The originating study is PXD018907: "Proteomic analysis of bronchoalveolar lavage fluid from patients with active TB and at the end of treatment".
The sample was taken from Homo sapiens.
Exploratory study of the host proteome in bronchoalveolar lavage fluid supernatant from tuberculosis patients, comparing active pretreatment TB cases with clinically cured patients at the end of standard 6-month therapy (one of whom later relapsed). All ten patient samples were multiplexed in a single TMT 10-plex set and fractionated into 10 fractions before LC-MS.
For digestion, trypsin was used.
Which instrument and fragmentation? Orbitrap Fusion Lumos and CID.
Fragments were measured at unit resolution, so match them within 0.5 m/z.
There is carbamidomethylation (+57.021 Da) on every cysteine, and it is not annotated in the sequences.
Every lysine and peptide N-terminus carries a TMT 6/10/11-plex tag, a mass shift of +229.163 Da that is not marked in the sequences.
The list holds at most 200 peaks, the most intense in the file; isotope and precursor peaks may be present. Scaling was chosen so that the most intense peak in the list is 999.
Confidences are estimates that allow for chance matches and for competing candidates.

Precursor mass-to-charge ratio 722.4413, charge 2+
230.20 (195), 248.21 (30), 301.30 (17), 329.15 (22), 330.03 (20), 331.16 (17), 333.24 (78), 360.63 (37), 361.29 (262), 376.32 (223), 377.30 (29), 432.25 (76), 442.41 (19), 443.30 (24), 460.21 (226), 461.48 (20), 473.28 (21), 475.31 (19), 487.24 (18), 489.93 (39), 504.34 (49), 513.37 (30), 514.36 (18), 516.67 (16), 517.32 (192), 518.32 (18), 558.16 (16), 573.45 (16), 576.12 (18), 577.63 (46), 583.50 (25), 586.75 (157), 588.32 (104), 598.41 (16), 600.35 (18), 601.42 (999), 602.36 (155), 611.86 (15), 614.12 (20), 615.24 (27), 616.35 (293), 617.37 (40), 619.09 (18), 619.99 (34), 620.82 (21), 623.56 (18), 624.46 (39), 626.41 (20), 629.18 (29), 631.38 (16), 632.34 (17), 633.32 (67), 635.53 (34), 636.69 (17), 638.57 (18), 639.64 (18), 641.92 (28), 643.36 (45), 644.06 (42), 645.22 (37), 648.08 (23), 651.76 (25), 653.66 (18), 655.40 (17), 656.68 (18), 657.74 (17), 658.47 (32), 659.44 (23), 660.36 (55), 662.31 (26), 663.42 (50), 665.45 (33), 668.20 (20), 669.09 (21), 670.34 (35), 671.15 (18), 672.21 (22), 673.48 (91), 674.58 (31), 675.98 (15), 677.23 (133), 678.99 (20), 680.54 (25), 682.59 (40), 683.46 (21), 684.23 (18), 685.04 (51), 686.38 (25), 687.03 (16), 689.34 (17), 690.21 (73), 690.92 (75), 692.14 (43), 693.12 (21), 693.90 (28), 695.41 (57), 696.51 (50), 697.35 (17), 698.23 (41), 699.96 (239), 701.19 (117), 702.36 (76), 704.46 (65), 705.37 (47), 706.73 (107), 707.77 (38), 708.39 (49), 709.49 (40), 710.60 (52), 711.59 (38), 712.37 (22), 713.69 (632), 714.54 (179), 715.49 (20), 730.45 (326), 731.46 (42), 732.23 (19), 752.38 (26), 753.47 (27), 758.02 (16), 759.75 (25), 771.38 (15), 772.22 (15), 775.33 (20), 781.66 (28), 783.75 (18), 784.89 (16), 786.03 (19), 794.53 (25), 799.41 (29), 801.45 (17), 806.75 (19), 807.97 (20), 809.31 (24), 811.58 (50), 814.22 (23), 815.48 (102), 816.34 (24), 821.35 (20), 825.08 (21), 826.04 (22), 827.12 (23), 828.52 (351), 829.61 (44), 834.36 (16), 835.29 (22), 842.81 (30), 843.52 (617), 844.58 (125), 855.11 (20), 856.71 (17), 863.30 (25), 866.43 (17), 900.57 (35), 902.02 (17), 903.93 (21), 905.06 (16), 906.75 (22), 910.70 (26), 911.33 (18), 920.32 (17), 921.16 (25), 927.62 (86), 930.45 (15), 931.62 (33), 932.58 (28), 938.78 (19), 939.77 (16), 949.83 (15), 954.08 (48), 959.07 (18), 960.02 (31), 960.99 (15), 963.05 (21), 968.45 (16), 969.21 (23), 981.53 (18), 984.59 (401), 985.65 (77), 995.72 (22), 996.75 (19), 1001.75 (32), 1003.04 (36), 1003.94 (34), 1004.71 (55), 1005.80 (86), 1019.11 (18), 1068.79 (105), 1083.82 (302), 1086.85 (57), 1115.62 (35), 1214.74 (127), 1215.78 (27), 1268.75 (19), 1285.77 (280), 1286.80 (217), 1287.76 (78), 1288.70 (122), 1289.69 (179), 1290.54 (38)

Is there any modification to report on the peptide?
The answer is no.

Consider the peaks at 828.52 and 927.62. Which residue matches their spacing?
The difference is 99.10, which corresponds to valine (V), residue mass 99.07.

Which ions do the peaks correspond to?
y1 +K	376.32
y2 +Q	504.34
y3 +P	601.42
y4 +L	714.54
y5 +N	828.52
y6 +V	927.62
y7 +G	984.59
y8 +V	1083.82
b1 +M	361.29
b2 +V	460.21
b3 +G	517.32
b4 +V	616.35
b5 +N	730.45
b6 +L	843.52
a1	333.24
a6	815.48
parent-H2O^2	713.69
y1 13C	377.30
b3 13C	518.32
y3 13C	602.36
b4 13C	617.37
y4 13C	715.49
b5 13C	731.46
y5 13C	829.61
b6 13C	844.58
y7 13C	985.65

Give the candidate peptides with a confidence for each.
MVGVNLPQK
Estimated confidence: high